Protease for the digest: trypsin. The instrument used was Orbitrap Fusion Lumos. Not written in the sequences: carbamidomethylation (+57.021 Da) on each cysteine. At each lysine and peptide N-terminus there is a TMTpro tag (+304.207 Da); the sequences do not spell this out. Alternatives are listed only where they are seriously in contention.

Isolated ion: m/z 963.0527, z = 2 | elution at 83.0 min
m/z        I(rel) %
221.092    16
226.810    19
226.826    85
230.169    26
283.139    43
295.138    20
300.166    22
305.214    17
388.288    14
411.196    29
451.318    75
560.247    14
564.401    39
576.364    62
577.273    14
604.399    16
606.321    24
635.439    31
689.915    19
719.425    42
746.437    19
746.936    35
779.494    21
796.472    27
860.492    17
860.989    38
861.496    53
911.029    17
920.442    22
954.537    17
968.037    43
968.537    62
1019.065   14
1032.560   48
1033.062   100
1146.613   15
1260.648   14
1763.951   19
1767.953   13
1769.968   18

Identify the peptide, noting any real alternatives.
WDEGQLLNTLK
Conf.: 0.99

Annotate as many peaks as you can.
| m/z | ion |
|---|---|
| 451.318 | y1 |
| 564.401 | y2 |
| 779.494 | y4 |
| 606.321 | b2 |
| 920.442 | b5 |
| 1146.613 | b7 |
| 1260.648 | b8 |
| 954.537 | p-NH3++ |
| 305.214 | cleaved tag |

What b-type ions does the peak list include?
b2, b5, b7 and b8.